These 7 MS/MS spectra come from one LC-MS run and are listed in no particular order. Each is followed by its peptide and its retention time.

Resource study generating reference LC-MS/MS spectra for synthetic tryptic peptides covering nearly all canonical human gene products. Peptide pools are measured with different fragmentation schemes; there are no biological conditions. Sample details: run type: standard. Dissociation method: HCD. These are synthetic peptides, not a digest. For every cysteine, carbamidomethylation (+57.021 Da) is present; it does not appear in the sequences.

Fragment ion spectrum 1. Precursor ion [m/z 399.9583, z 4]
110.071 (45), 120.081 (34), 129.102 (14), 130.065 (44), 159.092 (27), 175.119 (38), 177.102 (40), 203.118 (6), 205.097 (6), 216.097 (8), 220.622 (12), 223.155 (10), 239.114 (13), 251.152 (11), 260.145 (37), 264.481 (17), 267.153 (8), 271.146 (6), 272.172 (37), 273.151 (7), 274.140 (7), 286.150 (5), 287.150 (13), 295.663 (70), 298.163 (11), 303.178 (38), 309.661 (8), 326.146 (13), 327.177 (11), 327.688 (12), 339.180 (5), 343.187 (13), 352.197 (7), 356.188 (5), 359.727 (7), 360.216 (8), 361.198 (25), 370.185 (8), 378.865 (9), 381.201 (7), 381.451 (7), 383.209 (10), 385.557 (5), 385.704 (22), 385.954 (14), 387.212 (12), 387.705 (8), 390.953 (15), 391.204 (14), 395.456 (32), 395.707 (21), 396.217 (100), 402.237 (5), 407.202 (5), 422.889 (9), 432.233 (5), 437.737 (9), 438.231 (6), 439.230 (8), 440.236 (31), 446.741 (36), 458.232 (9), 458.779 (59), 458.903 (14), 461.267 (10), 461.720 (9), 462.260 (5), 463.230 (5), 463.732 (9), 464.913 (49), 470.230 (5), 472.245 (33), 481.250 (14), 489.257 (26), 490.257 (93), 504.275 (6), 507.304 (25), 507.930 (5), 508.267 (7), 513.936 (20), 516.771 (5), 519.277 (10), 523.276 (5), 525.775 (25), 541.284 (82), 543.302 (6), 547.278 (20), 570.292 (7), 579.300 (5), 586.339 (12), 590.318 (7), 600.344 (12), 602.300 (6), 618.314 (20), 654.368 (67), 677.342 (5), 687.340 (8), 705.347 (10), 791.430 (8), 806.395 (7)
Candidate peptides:
  GFRWASTHLTHQR	confident, 99%
Peak identities: 110.071 imm H | 120.081 imm F | 159.092 imm W | 175.119 y1 | 177.102 a2 | 205.097 b2 | 220.622 y3^2 | 223.155 internal HL-28 | 239.114 internal TH | 251.152 internal HL | 264.481 y6^3 | 271.146 y4^2 | 274.140 b4^2 | 286.150 y2-17 | 298.163 y7^3 | 303.178 y2 | 309.661 b5^2 | 326.146 internal STH | 327.177 y8^3 | 327.688 y5^2 | 343.187 b3-18 | 352.197 internal THL | 361.198 b3 | 385.704 y12^4 | 385.954 y12^4 M+1 | 387.212 y6-18^2 | 387.705 y6-17^2 | 395.456 prec-18^4 | 395.707 prec-18^4 M+1 | 396.217 y6^2 | 437.737 y7-18^2 | 438.231 y7-17^2 | 439.230 internal STHL | 440.236 y3 | 446.741 y7^2 | 463.230 b8-18^2 | 464.913 y11^3 | 481.250 y8-18^2 | 489.257 internal HLTH | 490.257 y8^2 | 513.936 y12^3 | 516.771 y9-18^2 | 523.276 y4-18 | 525.775 y9^2 | 541.284 y4 | 547.278 b4 | 570.292 b10-18^2 | 579.300 b10^2 | 590.318 a5 | 618.314 b5 | 654.368 y5 | 687.340 b6-18 | 705.347 b6 | 791.430 y6 | 806.395 b7
Eluted at 22.5 min

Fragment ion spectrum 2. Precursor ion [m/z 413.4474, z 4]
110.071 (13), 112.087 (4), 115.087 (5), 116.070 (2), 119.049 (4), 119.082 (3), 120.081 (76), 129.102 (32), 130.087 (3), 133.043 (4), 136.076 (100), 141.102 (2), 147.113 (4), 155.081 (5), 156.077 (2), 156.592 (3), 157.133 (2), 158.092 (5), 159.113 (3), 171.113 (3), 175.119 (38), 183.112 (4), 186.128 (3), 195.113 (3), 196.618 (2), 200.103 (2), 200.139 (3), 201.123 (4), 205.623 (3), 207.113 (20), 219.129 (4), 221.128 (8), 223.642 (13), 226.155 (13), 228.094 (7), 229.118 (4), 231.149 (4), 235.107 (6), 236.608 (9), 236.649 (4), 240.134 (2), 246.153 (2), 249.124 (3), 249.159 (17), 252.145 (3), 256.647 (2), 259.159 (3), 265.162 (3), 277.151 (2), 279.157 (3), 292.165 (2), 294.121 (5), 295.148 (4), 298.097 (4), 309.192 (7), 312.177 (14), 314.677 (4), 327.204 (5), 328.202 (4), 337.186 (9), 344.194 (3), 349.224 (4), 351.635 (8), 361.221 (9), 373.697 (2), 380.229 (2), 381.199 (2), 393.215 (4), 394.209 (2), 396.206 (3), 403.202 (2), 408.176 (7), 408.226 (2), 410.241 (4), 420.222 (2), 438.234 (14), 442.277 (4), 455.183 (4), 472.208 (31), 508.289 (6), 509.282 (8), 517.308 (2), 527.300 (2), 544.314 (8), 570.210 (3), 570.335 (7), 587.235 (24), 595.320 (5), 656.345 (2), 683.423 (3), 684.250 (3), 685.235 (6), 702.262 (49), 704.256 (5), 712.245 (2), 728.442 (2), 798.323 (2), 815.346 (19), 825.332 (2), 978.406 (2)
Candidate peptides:
  PKTFQAYLDDCHR	confident, 99%
Peak identities: 110.071 imm H | 112.087 imm R-17 | 120.081 imm F | 133.043 imm C(cam) | 136.076 imm Y | 156.592 y2^2 | 158.092 y1-17 | 175.119 y1 | 200.103 internal QA | 201.123 internal LD-28 | 207.113 internal AY-28 | 221.128 internal TF-28 | 226.155 b2 | 228.094 y3-17^2 | 229.118 internal LD | 235.107 internal AY | 236.608 y3^2 | 249.124 internal TF | 294.121 y4^2 | 295.148 y2-17 | 298.097 internal CH | 309.192 b3-18 | 312.177 y2 | 327.204 b3 | 337.186 b6^2 | 351.635 y5^2 | 408.176 y6^2 | 455.183 y3-17 | 472.208 y3 | 570.210 y4-17 | 587.235 y4 | 656.345 b6-17 | 684.250 y5-18 | 685.235 y5-17 | 702.262 y5 | 798.323 y6-17 | 815.346 y6 | 978.406 y7
Eluted at 27.2 min

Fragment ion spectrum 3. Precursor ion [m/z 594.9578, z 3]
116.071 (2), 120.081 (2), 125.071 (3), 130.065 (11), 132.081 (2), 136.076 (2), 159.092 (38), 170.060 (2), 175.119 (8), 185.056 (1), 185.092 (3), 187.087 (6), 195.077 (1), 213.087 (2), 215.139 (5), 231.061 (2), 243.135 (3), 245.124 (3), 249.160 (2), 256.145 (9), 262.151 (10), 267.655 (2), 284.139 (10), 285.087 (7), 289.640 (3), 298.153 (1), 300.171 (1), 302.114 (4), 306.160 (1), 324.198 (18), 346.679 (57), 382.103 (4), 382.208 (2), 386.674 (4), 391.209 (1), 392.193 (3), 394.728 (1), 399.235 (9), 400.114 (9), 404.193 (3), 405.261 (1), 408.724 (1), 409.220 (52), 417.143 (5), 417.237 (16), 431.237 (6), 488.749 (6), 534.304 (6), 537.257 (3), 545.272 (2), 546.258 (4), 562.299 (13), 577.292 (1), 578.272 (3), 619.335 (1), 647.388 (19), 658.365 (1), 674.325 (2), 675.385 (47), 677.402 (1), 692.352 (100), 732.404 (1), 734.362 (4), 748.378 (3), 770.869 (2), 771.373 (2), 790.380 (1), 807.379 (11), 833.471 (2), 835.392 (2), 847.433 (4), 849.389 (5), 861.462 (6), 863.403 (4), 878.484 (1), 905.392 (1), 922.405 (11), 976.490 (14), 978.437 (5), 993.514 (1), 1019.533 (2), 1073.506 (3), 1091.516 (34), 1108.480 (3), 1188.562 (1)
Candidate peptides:
  LERYIWDDPWFSR	confident, 99%
Peak identities: 120.081 imm F | 136.076 imm Y | 159.092 imm W | 175.119 y1 | 185.092 internal DP-28 | 213.087 internal DP | 215.139 a2 | 231.061 internal DD | 243.135 b2 | 245.124 y2-17 | 256.145 internal PW-28 | 262.151 y2 | 284.139 internal PW | 289.640 y4-17^2 | 298.153 y4^2 | 300.171 internal IW | 302.114 internal WD | 346.679 y5^2 | 382.208 b3-17 | 391.209 y3-18 | 392.193 y3-17 | 399.235 b3 | 404.193 y6^2 | 409.220 y3 | 417.143 internal WDD | 431.237 b6^2 | 488.749 b7^2 | 534.304 a4 | 537.257 b8-18^2 | 545.272 b4-17 | 546.258 b8^2 | 562.299 b4 | 577.292 y4-18 | 578.272 y4-17 | 619.335 internal RYIW | 647.388 a5 | 675.385 b5 | 692.352 y5 | 770.869 y11^2 | 771.373 y11^2 M+1 | 807.379 y6 | 833.471 a6 | 835.392 y12^2 | 861.462 b6 | 922.405 y7 | 976.490 b7 | 1073.506 b8-18 | 1091.516 b8 | 1108.480 y8 | 1188.562 b9
Eluted at 47.6 min

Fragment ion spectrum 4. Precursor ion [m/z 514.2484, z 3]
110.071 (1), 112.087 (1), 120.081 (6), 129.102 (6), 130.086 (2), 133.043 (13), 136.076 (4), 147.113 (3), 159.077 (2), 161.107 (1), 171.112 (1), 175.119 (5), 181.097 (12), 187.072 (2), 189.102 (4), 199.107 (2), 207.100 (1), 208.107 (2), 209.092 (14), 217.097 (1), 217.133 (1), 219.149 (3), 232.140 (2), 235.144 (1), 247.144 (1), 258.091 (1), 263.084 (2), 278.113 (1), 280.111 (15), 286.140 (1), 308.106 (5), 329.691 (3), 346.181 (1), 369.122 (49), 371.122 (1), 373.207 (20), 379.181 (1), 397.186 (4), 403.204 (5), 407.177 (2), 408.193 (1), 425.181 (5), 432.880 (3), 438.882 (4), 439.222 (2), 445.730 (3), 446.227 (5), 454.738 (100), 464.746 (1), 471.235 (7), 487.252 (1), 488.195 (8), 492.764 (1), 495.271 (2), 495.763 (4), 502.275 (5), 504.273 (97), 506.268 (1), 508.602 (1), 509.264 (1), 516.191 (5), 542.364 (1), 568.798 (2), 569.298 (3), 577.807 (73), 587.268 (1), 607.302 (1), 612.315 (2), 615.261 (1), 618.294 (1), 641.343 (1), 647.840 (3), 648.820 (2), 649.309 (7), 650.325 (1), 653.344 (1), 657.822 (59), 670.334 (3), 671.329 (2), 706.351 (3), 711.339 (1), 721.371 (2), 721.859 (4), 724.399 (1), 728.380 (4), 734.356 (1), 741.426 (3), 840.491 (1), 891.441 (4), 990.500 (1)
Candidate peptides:
  EPCFVYSRVGGNR	confident, 99%
Peak identities: 112.087 imm R-17 | 120.081 imm F | 133.043 imm C(cam) | 136.076 imm Y | 175.119 y1 | 199.107 a2 | 209.092 b2-18 | 219.149 internal FV-28 | 247.144 internal FV | 258.091 internal PC | 280.111 internal CF-28 | 308.106 internal CF | 329.691 y6^2 | 346.181 y3 | 369.122 b3-18 | 373.207 y7^2 | 403.204 y4 | 407.177 internal CFV | 438.882 y11^3 | 445.730 y8-18^2 | 446.227 y8-17^2 | 454.738 y8^2 | 471.235 y12^3 | 495.271 y9-18^2 | 495.763 y9-17^2 | 502.275 y5 | 504.273 y9^2 | 506.268 internal VYSR | 516.191 b4-18 | 568.798 y10-18^2 | 569.298 y10-17^2 | 577.807 y10^2 | 615.261 b5-18 | 641.343 y6-17 | 648.820 y11-18^2 | 649.309 y11-17^2 | 657.822 y11^2 | 706.351 y12^2 | 728.380 y7-17 | 891.441 y8-17
Eluted at 27.1 min

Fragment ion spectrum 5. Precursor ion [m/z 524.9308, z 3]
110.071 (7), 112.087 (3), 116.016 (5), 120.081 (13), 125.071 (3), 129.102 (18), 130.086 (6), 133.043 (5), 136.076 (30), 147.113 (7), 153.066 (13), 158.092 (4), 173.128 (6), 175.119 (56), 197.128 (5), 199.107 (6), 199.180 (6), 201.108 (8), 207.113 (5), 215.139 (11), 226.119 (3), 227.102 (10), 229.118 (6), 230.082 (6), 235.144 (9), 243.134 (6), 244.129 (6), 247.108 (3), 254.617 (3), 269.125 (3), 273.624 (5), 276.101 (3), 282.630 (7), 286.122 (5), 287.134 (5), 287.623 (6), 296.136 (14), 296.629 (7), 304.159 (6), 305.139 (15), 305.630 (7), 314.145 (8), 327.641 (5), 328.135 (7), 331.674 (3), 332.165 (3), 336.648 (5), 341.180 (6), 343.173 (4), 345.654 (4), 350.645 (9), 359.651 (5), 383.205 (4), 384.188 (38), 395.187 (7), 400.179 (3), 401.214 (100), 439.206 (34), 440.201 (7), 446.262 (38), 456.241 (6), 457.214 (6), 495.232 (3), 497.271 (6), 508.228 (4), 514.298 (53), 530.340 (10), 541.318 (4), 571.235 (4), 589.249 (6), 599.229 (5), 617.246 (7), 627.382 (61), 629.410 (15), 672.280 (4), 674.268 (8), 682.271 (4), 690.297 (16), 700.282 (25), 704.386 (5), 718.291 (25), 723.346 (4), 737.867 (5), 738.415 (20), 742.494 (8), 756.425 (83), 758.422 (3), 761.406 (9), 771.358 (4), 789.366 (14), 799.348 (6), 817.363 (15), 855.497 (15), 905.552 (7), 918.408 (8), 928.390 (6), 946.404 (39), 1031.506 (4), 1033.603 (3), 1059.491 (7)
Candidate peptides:
  EGRNCTVEILPER	confident, 99%
Peak identities: 112.087 imm R-17 | 133.043 imm C(cam) | 158.092 y1-17 | 175.119 y1 | 199.107 internal PE-28 | 215.139 internal EI-28 | 227.102 internal PE | 229.118 internal VE | 243.134 internal EI | 287.134 y2-17 | 304.159 y2 | 343.173 b3 | 350.645 b6-18^2 | 359.651 b6^2 | 383.205 y3-18 | 384.188 y3-17 | 400.179 b7-18^2 | 401.214 y3 | 439.206 b4-18 | 457.214 b4 | 497.271 y4-17 | 514.298 y4 | 589.249 a5 | 599.229 b5-18 | 617.246 b5 | 627.382 y5 | 690.297 a6 | 700.282 b6-18 | 718.291 b6 | 738.415 y6-18 | 756.425 y6 | 789.366 a7 | 799.348 b7-18 | 817.363 b7 | 855.497 y7 | 918.408 a8 | 928.390 b8-18 | 946.404 b8 | 1059.491 b9
Eluted at 28.8 min

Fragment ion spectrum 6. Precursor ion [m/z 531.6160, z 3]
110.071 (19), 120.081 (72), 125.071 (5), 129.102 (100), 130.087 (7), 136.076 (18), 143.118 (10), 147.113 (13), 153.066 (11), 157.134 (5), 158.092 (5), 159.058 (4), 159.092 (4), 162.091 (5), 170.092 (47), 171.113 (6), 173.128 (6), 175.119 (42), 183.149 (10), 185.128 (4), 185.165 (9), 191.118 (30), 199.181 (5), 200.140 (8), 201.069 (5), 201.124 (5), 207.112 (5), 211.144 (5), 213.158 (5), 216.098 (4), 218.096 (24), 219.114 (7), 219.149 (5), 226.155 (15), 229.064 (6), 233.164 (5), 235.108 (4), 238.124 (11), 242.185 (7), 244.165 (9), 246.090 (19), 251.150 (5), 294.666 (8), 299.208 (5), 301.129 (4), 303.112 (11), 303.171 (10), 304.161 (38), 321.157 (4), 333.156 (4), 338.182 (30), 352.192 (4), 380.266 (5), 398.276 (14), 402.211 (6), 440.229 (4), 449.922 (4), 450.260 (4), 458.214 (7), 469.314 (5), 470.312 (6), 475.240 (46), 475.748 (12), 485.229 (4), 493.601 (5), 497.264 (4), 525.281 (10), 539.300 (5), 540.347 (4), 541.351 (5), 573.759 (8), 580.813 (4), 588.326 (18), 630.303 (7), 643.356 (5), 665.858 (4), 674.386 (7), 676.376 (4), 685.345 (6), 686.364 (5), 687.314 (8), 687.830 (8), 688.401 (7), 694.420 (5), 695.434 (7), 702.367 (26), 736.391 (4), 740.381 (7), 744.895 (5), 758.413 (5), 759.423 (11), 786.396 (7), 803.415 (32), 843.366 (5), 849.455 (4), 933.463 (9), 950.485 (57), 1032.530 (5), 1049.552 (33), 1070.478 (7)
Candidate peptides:
  NMGLKVFTNLHYR	confident, 99%
Peak identities: 110.071 imm H | 120.081 imm F | 136.076 imm Y | 143.118 internal GL-28 | 158.092 y1-17 | 171.113 internal GL | 175.119 y1 | 216.098 internal TN | 218.096 a2 | 229.064 b2-17 | 238.124 y3^2 | 242.185 internal LK | 246.090 b2 | 251.150 internal LH | 294.666 y4^2 | 299.208 internal GLK | 301.129 internal HY | 303.112 b3 | 321.157 y2-17 | 338.182 y2 | 398.276 internal GLKV | 402.211 y6^2 | 449.922 y11^3 | 450.260 y11^3 M+1 | 458.214 y3-17 | 475.240 y3 | 475.748 y7^2 | 493.601 y12^3 | 525.281 y8^2 | 580.813 y9-17^2 | 588.326 y4 | 643.356 b6 | 674.386 y11^2 | 685.345 y5-17 | 702.367 y5 | 786.396 y6-17 | 803.415 y6 | 933.463 y7-17 | 950.485 y7 | 1032.530 y8-17 | 1049.552 y8
Eluted at 35.7 min

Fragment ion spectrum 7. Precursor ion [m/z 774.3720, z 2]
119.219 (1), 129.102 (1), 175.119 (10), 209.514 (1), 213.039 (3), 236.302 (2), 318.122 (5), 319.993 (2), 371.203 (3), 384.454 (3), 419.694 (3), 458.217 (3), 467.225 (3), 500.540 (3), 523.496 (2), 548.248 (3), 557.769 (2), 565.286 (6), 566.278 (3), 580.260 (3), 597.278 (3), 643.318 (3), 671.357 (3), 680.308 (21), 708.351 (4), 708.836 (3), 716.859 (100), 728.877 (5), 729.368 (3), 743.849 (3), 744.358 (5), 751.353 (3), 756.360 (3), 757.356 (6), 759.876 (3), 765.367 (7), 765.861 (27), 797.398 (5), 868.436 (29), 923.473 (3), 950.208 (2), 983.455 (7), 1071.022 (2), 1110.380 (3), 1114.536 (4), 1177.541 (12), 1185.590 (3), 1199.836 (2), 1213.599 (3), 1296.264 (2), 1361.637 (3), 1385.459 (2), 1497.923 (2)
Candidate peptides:
  DVRGHDASIYVCR	confident, 99%
Peak identities: 175.119 y1 | 318.122 y2-17 | 371.203 b3 | 419.694 b8^2 | 467.225 b9-18^2 | 557.769 b10^2 | 565.286 b5 | 580.260 y4-17 | 597.278 y4 | 680.308 b6 | 708.351 y12-17^2 | 716.859 y12^2 | 751.353 b7 | 765.367 prec-18^2 | 765.861 prec-17^2 | 797.398 y6 | 868.436 y7 | 983.455 y8 | 1114.536 b10 | 1177.541 y10 | 1213.599 b11
Eluted at 21.2 min